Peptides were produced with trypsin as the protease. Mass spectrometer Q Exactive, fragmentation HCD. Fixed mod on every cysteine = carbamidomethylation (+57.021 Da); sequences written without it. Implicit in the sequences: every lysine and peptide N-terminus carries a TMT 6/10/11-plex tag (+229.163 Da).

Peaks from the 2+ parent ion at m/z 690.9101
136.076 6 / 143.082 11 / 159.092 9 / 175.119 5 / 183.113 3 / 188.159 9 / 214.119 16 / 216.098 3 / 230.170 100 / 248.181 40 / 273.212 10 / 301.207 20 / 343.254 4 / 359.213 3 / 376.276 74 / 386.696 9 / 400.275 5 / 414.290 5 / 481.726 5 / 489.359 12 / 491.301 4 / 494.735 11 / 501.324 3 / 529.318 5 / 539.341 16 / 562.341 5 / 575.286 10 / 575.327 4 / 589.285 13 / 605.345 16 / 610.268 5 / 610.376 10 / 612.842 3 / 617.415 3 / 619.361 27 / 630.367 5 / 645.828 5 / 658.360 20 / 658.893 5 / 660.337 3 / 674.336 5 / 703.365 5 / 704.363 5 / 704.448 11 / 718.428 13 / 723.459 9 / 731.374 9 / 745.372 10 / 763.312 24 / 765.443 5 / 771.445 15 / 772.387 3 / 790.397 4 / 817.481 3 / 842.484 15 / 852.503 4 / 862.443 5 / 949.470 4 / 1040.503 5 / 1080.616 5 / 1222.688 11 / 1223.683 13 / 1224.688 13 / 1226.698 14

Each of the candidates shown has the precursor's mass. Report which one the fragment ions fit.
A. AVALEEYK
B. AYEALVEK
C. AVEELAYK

Option: C; peptide: AVEELAYK. In terms of matched b and y ions, the counts are 6 for A, 3 for B and 12 for C.

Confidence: 99%
Peak identities: immonium Y (136.076), cleaved tag (230.170), a1 (273.212), b1 (301.207), y1 (376.276), b2 (400.275), a3 (501.324), b3 (529.318), y2 (539.341), y3 (610.376), a4 (630.367), b4 (658.360), y4 (723.459), b5 (771.445), b6 (842.484), y5 (852.503), y7 (1080.616)
Probable co-eluting peptide: LACESASSTEVSGALK [z=3] - b2 (414.290), y2 (489.359), y4 (617.415), b4 (703.365), y5 (704.448), b5 (790.397)